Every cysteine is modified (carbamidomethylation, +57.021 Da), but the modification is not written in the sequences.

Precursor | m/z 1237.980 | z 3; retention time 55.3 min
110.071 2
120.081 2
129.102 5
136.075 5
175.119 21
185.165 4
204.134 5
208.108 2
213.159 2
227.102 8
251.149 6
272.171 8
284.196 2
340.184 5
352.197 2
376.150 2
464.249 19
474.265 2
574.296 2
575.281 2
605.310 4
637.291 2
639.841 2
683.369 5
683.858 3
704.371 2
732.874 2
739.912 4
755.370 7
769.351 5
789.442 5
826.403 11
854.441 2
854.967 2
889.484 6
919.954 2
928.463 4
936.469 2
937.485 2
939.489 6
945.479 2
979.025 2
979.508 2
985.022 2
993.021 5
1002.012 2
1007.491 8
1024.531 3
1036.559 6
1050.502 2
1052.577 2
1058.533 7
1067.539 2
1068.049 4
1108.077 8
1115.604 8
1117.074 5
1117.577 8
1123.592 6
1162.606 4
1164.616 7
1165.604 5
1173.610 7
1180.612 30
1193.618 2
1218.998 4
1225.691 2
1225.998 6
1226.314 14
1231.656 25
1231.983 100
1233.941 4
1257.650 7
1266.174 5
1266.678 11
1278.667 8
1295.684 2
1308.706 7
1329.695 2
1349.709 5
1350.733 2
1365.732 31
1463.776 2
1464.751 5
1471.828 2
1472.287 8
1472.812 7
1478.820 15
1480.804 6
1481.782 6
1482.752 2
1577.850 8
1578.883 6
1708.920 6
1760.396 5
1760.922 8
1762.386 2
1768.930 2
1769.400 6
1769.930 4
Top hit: QPSNNLDRVKLTDFNFLMVLGKGSFGKVMLADR at M+1 (prob. 90%)
Molecular formula: C165H268N46O47S2
Explained intensity: 66%
Species: Homo sapiens
Observed mass: 3710.918 Da (M+1 peak)
Peak assignments: {"120.08": "Imm-F", "175.12": "y1", "185.17": "internal-VL-CO", "208.11": "b2-H2O", "213.16": "internal-VL", "474.27": "y4", "605.31": "y5", "637.29": "b6-NH3", "683.37": "y13++", "704.37": "y6", "732.87": "b13-NH3++", "739.91": "y14++", "769.35": "b7", "789.44": "y15++", "854.97": "y16++", "889.48": "y8", "936.47": "b16-H2O++", "945.48": "b16++", "985.02": "y18++", "993.02": "b17-H2O++", "1002.01": "b17++", "1007.49": "b9-NH3", "1024.53": "b9", "1036.56": "y9", "1058.53": "b18-H2O++", "1067.54": "b18++", "1068.05": "b18++ iso1", "1108.08": "b19-H2O++", "1115.60": "y20++", "1117.07": "b19++", "1117.58": "b19++ iso1", "1123.59": "y10", "1162.61": "y11-H2O", "1164.62": "b20-H2O++", "1173.61": "b20++", "1180.61": "y11", "1193.62": "b21-NH3++", "1231.66": "prec-H2O+++", "1231.98": "prec-NH3+++", "1257.65": "b22-NH3++", "1266.17": "b22++", "1266.68": "b22++ iso1", "1308.71": "y12", "1329.70": "b24-NH3++", "1349.71": "b12-NH3", "1365.73": "y13", "1463.78": "b13-H2O", "1464.75": "b13-NH3", "1471.83": "y26++", "1478.82": "y14", "1481.78": "b13", "1708.92": "y16", "1760.40": "b32-NH3++", "1768.93": "b32++"}

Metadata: In terms of species, the sample is from Homo sapiens. The digest was prepared with trypsin. Tandem mass spectra were obtained by HCD.